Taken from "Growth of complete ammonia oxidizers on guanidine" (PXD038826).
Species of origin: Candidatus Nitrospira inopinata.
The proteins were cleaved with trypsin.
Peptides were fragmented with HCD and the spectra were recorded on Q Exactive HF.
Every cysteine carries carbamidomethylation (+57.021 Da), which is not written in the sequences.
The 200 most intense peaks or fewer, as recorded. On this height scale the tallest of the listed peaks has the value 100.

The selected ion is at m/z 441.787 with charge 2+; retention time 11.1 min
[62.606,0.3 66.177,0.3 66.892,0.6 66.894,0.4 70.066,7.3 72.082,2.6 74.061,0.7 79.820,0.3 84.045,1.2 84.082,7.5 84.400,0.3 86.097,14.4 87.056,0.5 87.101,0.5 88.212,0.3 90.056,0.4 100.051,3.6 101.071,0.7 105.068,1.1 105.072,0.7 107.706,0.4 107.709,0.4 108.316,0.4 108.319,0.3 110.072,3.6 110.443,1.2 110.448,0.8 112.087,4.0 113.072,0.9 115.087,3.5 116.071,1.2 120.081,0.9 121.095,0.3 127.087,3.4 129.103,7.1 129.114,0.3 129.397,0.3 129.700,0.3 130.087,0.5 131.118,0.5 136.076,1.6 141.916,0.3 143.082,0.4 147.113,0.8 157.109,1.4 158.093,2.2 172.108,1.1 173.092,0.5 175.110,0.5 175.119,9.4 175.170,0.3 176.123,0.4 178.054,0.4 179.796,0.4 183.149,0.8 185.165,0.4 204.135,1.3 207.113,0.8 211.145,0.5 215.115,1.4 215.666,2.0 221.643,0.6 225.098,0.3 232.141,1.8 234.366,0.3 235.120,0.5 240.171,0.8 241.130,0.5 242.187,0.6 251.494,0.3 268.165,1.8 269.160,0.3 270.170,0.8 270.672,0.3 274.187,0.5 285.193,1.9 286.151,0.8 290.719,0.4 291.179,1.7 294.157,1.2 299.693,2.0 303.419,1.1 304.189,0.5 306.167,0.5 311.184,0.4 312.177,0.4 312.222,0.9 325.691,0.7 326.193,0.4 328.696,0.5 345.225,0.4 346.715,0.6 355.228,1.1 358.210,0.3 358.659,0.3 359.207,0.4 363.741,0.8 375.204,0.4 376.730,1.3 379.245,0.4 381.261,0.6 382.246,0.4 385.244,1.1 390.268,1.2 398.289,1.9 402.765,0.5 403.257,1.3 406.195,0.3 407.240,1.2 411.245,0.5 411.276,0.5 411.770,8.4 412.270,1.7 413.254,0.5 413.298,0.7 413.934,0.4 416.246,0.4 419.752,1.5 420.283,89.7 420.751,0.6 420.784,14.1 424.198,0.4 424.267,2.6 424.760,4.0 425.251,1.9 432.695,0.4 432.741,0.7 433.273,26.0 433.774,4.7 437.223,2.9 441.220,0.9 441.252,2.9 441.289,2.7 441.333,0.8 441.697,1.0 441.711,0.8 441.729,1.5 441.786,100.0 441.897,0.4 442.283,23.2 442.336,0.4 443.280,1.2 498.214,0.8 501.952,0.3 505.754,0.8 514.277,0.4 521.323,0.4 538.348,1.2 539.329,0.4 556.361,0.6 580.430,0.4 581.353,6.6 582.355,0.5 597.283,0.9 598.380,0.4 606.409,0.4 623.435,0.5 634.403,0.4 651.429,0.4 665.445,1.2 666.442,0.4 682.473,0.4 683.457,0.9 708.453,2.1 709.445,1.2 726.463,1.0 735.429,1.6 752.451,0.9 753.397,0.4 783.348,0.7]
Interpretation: LK(carb)RPIGR
Probability: 85%
Next best: none of these 15%
Modifications: carbamylation on K2
Formula: C38H71N15O9
Theoretical neutral mass: 881.5559 Da
Matched intensity: 44%
Order not fixed by the main ion series: none
Explained peaks: immonium P 70.07 | immonium L/I 86.10 | immonium L/I 13C 87.10 | immonium R-NH3 112.09 | immonium R 129.11 | y1-H2O 157.11 | y1-NH3 158.09 | y1 175.12 | y1 13C 176.12 | y2-NH3 215.12 | y4^2 221.64 | y2 232.14 | b2-NH3 268.17 | b2 285.19 | y5-NH3^2 291.18 | y5^2 299.69 | y3 345.23 | y6-NH3^2 376.73 | y6^2 385.24 | a3 413.30 | b3-NH3 424.27 | y4-NH3 425.25 | precursor-NH3^2 433.27 | precursor-NH3^2 13C 433.77 | precursor^2 441.79 | b4-NH3 521.32 | b4 538.35 | y5-NH3 581.35 | y5-NH3 13C 582.36 | y5 598.38 | a5 623.44 | b5-NH3 634.40 | b5 651.43 | b6 708.45 | y6-NH3 752.45